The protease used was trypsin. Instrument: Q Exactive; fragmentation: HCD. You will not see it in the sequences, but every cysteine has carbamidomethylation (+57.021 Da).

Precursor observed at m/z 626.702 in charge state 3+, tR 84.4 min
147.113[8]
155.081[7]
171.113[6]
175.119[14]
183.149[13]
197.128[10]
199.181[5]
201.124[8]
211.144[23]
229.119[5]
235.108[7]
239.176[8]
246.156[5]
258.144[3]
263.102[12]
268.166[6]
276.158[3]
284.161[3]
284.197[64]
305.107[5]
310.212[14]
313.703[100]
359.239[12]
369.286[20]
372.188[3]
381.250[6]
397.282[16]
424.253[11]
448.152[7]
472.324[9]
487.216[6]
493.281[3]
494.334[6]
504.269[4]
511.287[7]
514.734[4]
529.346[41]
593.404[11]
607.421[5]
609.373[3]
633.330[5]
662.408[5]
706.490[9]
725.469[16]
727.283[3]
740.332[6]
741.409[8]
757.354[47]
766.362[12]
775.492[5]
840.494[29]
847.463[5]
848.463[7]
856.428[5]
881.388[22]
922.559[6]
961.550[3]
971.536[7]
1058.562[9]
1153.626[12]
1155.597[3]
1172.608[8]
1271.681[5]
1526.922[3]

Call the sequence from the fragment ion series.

Since the precursor at m/z 626.702 has charge 3+, its neutral mass is 1877.084 Da.

y series read C-terminus first; origin at water plus a proton (19.018):
y1 175.119: +156.101 = R
y2 246.156: +71.037 = A
y3 359.239: +113.083 = L/I
y4 472.324: +113.085 = L/I
y5 529.346: +57.022 = G
y7 725.469: +196.123 = perhaps P + V (order unknown)
y8 840.494: +115.025 = D
y9 971.536: +131.042 = M
y10 1058.562: +87.026 = S
y11 1172.608: +114.046 = N
y12 1271.681: +99.073 = V
Last y ion to MH+: 606.41 = a gap of unknown composition

Take a proton (1.007) as the start and read the b series from the N-terminus:
b2 171.113: +170.106 = perhaps A + V, or G + L/I (order unknown)
b3 284.197: +113.084 = L/I
b4 397.282: +113.085 = L/I
b5 494.334: +97.052 = P
b6 607.421: +113.087 = L/I
b7 706.490: +99.069 = V
b(n) 1153.626: +447.136 = a gap of unknown composition

Sequence with mass gaps: [170.106 Da]LLPLVNSMD[196.123 Da]GLLAR. Any L could be I.

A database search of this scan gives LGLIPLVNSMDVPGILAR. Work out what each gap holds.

LG weighs 170.106, for the gap of 170.106.
VP weighs 196.121, for the gap of 196.123.
Calculated mass 1877.081 Da; observed 1877.084 Da.

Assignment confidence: 99%
Fragment assignments:
m/z 155.08: int PG
m/z 171.11: b2
m/z 175.12: y1
m/z 183.15: int IP-CO
m/z 197.13: int VP
m/z 211.14: int IP
m/z 246.16: y2
m/z 268.17: int PGI
m/z 284.20: b3
m/z 310.21: int PLV
m/z 313.70: y6++
m/z 359.24: y3
m/z 369.29: a4
m/z 381.25: int GLIP
m/z 397.28: b4
m/z 424.25: int PLVN
m/z 448.15: int NSMD
m/z 472.32: y4
m/z 494.33: b5
m/z 511.29: int PLVNS
m/z 529.35: y5
m/z 607.42: b6
m/z 609.37: y6-NH3
m/z 706.49: b7
m/z 725.47: y7
m/z 741.41: y14++
m/z 840.49: y8
m/z 971.54: y9
m/z 1058.56: y10
m/z 1153.63: b11
m/z 1155.60: y11-NH3
m/z 1172.61: y11
m/z 1271.68: y12